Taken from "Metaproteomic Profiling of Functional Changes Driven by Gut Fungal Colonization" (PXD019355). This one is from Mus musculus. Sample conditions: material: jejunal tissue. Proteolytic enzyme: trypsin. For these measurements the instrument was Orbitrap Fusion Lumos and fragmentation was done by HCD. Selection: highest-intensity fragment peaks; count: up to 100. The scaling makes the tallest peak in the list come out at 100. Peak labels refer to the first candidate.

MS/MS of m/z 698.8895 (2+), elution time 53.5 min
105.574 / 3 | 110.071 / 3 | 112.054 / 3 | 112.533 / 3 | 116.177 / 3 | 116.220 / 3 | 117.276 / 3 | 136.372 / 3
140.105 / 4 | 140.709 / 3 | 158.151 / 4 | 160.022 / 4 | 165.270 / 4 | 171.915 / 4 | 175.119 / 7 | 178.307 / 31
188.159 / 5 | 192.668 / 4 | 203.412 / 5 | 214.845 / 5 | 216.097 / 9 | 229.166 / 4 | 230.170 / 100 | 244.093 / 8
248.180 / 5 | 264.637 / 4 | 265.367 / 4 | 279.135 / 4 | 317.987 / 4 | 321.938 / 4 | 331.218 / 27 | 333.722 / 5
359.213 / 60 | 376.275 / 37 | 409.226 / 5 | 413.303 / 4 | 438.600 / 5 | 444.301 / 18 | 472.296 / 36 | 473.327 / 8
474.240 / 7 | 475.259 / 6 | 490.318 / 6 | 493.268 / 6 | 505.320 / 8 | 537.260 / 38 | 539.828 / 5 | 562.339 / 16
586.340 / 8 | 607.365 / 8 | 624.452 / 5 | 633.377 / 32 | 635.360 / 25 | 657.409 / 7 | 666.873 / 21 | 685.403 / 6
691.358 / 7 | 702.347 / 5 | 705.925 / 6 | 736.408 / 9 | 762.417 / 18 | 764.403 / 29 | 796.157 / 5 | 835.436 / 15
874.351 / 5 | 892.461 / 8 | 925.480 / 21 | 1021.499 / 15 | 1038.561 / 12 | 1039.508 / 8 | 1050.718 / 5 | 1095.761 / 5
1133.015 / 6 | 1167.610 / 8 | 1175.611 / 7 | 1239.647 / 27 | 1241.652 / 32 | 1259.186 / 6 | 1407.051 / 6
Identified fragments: intact tag (230.170), b1 (359.213), y1 (376.275), b2 (472.296), y4 (633.377), b4 (764.403), a1 (331.218), b3 (635.360), y6 (925.480), a2 (444.301), y5 (762.417), y3 (562.339), b7 (1021.499), b5 (835.436), y7 (1038.561), a4 (736.408), b6 (892.461), a3 (607.365), y2 (505.320)
Assignment: [TMT6plex]-ELYEAGEK[TMT6plex]
Conf.: 99%
Chemical formula: C57[13C]8H103N11[15N]2O20
Monoisotopic mass: 1395.7651 Da
Precursor error: -0.5 ppm
Matched intensity: 54%
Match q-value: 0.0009
Taxon: Mus musculus
Precursor neutral mass: 1395.764 Da
Peptide ends: one end was not made by the enzyme